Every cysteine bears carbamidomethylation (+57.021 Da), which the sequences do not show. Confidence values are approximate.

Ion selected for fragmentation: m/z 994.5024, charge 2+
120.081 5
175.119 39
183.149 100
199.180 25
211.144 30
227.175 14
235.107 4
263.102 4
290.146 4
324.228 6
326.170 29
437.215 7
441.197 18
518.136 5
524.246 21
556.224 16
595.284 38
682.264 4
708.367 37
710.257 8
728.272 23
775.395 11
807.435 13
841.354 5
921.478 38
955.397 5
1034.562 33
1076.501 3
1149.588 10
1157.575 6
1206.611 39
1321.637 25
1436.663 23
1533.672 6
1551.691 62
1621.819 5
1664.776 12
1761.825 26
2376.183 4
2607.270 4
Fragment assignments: immonium F at 120.08 | y1 at 175.12 | internal LP-CO at 183.15 | a2 at 199.18 | internal LP at 211.14 | b2 at 227.18 | internal SF at 235.11 | internal FD at 263.10 | y2 at 290.15 | b3 at 324.23 | internal PID at 326.17 | y3 at 437.22 | internal PIDD at 441.20 | y4 at 524.25 | internal PIDDD at 556.22 | y5 at 595.28 | y6 at 708.37 | y7 at 807.44 | y8 at 921.48 | y9 at 1034.56 | y10 at 1149.59 | y11 at 1206.61 | y12 at 1321.64 | y13 at 1436.66 | y14-H2O at 1533.67 | y14 at 1551.69 | y15 at 1664.78 | y16 at 1761.83
Peptide: ILPIDDDGDINVIASFDR
Estimated confidence: 0.99
Modifications: none
Theoretical neutral mass: 1986.9898 Da
Precursor mass error: +0.2 ppm
Matched intensity: 89%
Bond coverage: 16 of 17
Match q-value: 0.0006
Residues whose order the peaks leave open: none

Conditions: The study covers Spodoptera frugiperda and Trichoplusia ni. Experimental condition: strain: Sf21; material: cells; extract: tryptic peptides, high pH reversed-phase prefractionated; method: MaxQuant Andromeda peak list, HCD FTMS. Enzyme: trypsin. Fragment peaks have been charge-reduced to 1+ wherever their charge could be determined.